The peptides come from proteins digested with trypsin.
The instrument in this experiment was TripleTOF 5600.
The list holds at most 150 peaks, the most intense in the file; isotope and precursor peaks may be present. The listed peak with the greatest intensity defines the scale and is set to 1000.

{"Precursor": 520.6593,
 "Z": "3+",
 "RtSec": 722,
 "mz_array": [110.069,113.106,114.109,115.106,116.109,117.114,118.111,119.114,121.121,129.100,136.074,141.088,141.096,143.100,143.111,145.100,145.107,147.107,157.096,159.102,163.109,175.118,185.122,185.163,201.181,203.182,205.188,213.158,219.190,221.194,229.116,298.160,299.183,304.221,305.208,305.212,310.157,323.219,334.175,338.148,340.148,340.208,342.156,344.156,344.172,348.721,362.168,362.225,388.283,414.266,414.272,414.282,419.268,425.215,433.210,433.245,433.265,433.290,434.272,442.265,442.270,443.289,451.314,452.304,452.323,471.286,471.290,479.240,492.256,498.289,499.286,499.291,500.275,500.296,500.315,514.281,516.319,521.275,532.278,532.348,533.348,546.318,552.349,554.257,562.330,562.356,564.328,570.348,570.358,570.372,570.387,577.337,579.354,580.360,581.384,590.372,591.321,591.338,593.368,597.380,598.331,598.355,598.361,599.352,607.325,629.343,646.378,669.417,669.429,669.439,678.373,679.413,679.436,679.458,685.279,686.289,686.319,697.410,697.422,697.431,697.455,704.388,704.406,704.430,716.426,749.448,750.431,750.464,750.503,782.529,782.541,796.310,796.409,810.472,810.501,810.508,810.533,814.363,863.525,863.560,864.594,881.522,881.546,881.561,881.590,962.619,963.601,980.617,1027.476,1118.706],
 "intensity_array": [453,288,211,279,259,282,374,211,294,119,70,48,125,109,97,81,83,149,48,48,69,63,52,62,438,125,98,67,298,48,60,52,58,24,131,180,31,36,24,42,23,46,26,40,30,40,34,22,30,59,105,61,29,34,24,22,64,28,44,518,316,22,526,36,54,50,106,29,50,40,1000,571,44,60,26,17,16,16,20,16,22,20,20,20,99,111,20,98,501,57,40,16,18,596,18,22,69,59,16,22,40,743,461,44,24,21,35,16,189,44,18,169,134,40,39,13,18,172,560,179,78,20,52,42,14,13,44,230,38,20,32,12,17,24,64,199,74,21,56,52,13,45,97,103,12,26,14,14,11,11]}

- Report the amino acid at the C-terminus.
  Lysine, i.e. K.

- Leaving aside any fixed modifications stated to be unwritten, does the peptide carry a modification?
  Yes, report an iTRAQ 8-plex tag on the N-terminus and an iTRAQ 8-plex tag on K9.

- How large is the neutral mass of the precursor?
  Computed: 1558.956 Da. Method: (m/z − 1.00728) × 3.

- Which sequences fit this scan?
  [iTRAQ8plex]-HGVVLAVEK[iTRAQ8plex] 99%

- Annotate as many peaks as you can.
  451.314: y1+, 580.360: y2+, 679.436: y3+, 750.464: y4+, 863.560: y5+, 962.619: y6+, 1118.706: y8+, 442.270: b1+, 499.291: b2+, 598.361: b3+, 697.431: b4+, 810.508: b5+, 881.546: b6+, 980.617: b7+, 562.356: y2-H2O+, 679.413: b4-H2O+, 340.208: b4-H2O++, 863.525: b6-H2O+, 546.318: b8-H2O++, 414.272: a1+, 471.290: a2+, 570.372: a3+, 669.429: a4+, 110.069: H immonium, 305.212: intact tag, 113.106: reporter ion, 114.109: reporter ion, 115.106: reporter ion, 116.109: reporter ion, 117.114: reporter ion, 118.111: reporter ion, 119.114: reporter ion, 121.121: reporter ion, 500.296: b2+ isotope

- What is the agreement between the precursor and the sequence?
  The calculated m/z equals 520.6625; accordingly, the error equals -6.1 ppm.

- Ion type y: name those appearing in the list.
  y1, y2, y3, y4, y5, y6 and y8.

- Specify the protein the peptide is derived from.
  Proteasome alpha-type subunits domain-containing protein (Ahy_B09g099764, A0A444XVQ8), residues 94 to 102 (shared; other genes: 1).

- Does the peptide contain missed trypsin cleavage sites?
  No.